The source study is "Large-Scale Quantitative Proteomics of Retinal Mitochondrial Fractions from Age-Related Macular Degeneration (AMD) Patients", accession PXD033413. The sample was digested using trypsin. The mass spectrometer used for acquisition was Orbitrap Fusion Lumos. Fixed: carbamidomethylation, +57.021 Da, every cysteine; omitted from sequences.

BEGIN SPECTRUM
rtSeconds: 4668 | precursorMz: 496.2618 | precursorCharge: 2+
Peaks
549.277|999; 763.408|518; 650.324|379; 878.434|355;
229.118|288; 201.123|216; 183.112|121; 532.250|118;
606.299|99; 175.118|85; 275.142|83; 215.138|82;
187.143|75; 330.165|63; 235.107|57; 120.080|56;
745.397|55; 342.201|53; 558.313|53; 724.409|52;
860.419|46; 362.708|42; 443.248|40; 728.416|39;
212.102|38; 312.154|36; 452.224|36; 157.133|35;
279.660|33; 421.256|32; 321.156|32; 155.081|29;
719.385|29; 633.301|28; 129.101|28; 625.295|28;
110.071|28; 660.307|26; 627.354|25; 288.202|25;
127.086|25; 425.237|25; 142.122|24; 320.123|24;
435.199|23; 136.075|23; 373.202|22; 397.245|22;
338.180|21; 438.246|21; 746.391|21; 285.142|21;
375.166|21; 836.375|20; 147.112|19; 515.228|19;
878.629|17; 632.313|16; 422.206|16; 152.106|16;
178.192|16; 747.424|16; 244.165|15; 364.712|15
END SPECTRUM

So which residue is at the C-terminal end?
R (arginine).

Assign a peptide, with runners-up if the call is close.
LDLTPNYR (99%)

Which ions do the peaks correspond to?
[(136.08, "Imm-Y"), (175.12, "y1"), (187.14, "internal LT-CO"), (201.12, "a2"), (212.10, "internal PN"), (215.14, "internal LT"), (229.12, "b2"), (275.14, "y4 2+"), (312.15, "internal DLT-H2O"), (321.16, "y2-NH3"), (330.17, "internal DLT"), (338.18, "y2"), (342.20, "b3"), (373.20, "y6-H2O 2+"), (375.17, "internal PNY"), (425.24, "b4-H2O"), (435.20, "y3-NH3"), (443.25, "b4"), (452.22, "y3"), (532.25, "y4-NH3"), (549.28, "y4"), (632.31, "y5-H2O"), (633.30, "y5-NH3"), (650.32, "y5"), (745.40, "y6-H2O"), (763.41, "y6"), (860.42, "y7-H2O"), (878.43, "y7")]

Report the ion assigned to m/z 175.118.
That's y1 at m/z 175.118, in other words the last residue (R), charge 1+.

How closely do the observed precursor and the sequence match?
Calculation gives m/z 496.2640, hence an error of -4.4 ppm.